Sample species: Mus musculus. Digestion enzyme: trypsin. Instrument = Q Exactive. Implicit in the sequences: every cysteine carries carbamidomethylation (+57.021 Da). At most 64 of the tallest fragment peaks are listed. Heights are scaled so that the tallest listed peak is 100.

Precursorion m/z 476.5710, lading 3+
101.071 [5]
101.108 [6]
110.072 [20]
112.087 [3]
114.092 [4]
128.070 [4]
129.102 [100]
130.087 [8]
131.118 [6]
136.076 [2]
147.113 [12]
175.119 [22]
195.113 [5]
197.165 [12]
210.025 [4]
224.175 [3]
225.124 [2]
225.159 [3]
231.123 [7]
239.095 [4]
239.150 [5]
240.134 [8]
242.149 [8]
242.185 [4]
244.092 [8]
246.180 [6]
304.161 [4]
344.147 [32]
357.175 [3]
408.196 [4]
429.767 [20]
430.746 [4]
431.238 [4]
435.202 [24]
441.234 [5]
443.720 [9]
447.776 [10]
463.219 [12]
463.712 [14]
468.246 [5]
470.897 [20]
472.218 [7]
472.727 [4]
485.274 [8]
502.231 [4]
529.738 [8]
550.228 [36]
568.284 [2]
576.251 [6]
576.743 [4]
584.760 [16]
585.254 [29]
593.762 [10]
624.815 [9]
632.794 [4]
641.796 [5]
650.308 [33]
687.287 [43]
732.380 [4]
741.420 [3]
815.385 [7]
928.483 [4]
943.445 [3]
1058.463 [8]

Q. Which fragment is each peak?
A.
175.119,y1 +R
304.161,y2 +E
435.202,y3 +M
550.228,y4 +D
687.287,y5 +H
344.147,y5^2+
815.385,y6 +K
408.196,y6^2+
943.445,y7 +Q
472.218,y7^2+
1058.463,y8 +D
529.738,y8^2+
593.762,y9^2+ +Q
650.308,y10^2+ +L
242.185,b2 +KL
485.274,b4 +QD
741.420,b6 +QK
463.219,y7-18^2+
463.712,y7-17^2+
584.760,y9-18^2+
585.254,y9-17^2+
641.796,y10-17^2+
224.175,b2-18
225.159,b2-17
468.246,b4-17
430.746,b7-18^2+
431.238,b7-17^2+
101.108,a1
470.897,precursor-17^3+
242.149,int(LQ)
244.092,int(QD)
357.175,int(LQD)
101.071,Imm-Q
110.072,Imm-H
112.087,Imm-R-17

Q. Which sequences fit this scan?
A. KLQDQKHDMER (almost certain)